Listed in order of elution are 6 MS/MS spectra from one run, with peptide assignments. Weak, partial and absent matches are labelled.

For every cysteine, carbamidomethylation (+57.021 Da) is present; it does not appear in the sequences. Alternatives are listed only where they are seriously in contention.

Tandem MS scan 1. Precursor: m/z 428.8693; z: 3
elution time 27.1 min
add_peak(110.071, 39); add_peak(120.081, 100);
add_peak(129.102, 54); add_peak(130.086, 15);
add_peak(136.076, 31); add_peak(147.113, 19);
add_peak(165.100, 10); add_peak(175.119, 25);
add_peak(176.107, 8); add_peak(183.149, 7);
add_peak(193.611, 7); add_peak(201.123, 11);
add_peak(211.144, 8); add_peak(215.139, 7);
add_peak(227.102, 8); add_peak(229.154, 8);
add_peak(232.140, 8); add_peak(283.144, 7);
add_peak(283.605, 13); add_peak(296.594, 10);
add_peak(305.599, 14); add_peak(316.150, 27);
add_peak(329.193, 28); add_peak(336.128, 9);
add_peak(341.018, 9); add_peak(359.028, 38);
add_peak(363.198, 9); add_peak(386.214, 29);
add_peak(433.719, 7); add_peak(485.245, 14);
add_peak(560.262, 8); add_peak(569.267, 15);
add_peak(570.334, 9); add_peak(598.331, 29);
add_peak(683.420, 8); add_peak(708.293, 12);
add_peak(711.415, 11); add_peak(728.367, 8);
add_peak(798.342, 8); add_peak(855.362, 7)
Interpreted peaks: -
Proposed peptide: no confident match

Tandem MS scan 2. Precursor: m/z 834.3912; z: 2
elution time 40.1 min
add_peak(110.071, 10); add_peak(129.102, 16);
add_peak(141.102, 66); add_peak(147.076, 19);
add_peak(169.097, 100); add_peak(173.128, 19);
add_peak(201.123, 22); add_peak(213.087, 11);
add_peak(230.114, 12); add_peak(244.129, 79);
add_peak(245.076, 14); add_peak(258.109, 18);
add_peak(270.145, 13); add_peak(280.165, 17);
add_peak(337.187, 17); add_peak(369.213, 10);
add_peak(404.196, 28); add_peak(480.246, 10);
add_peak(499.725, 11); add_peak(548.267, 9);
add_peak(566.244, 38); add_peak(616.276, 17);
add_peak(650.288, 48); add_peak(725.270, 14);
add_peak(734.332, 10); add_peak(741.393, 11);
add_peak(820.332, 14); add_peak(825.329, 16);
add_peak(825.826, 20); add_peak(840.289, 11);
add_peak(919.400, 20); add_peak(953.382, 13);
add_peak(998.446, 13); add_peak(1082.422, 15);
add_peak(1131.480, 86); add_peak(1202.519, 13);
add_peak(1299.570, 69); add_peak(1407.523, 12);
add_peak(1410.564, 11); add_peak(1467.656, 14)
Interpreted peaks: -
Proposed peptide: not identified

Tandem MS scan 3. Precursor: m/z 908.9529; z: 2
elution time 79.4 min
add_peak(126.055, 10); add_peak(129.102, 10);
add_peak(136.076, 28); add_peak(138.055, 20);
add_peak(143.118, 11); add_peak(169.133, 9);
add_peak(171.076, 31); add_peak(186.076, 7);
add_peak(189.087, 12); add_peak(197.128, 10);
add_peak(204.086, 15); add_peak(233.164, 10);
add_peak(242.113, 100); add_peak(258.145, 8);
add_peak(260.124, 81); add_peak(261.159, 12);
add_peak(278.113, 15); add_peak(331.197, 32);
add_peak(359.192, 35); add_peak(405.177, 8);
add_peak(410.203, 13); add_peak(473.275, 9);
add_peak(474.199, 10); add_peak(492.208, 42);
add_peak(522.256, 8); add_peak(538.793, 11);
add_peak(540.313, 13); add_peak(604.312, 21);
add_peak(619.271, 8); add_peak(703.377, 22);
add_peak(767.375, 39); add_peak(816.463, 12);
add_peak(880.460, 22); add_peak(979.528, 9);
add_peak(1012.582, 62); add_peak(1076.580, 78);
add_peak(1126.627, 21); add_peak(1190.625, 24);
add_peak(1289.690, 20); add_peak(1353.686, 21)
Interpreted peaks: -
Proposed peptide: unknown

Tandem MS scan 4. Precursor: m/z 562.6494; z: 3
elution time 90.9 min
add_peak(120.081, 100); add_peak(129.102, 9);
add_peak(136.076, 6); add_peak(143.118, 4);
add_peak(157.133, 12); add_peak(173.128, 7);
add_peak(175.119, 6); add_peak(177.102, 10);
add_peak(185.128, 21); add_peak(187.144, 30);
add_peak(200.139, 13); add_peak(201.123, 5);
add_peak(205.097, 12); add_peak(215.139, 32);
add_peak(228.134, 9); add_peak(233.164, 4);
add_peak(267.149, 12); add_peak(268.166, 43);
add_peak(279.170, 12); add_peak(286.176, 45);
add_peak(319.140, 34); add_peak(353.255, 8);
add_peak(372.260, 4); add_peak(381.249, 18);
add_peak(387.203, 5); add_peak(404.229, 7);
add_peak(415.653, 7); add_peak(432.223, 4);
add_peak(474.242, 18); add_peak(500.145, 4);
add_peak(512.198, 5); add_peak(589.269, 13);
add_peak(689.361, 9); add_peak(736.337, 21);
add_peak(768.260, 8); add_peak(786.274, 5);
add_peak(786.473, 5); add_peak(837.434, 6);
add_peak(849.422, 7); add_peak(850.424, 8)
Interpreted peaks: 129.102 y1-H2O; 372.260 y3; 786.473 y7
Proposed peptide: VSLLDGTDVSVDLPKK
Conf.: tentative, 55%

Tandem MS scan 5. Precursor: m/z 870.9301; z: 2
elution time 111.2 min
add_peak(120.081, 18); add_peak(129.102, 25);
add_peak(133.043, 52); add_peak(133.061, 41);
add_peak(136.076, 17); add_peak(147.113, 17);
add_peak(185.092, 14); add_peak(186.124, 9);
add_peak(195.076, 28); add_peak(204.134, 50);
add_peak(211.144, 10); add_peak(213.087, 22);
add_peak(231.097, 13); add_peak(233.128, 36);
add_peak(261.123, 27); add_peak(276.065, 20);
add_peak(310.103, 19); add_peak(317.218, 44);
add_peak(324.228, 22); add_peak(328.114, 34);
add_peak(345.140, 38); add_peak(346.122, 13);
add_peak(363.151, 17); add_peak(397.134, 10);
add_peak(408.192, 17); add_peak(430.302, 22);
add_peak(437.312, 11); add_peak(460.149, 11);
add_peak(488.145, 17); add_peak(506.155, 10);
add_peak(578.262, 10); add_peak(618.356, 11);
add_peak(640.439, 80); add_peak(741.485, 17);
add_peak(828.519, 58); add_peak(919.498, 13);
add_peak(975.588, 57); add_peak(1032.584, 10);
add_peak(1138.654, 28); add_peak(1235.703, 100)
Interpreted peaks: -
Proposed peptide: no peptide assigned

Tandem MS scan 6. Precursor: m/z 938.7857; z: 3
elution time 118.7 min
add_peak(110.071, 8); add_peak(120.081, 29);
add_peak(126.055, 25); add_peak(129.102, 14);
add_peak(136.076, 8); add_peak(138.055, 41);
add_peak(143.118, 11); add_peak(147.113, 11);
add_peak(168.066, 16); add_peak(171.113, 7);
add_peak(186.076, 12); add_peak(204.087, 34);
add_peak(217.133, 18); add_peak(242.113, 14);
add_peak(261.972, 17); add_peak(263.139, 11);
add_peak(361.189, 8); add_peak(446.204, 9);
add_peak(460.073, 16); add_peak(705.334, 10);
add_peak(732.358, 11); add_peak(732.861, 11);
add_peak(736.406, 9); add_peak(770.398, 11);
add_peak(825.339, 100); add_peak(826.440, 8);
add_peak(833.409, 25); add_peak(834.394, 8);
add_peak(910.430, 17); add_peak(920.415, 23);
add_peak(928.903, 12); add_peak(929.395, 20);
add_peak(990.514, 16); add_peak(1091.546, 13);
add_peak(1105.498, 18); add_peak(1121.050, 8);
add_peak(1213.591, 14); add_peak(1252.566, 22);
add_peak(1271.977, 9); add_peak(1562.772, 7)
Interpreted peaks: -
Proposed peptide: unidentified

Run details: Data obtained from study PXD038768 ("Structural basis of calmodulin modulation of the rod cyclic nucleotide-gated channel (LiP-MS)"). Species sampled: Bos taurus. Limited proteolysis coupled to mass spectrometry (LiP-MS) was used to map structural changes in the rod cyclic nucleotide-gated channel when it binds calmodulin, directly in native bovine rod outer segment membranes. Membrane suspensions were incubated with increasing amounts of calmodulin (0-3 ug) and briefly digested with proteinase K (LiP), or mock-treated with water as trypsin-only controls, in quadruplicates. Digestion of the proteins employed trypsin. Instrument used: Orbitrap Exploris 480. Fragmentation used: HCD.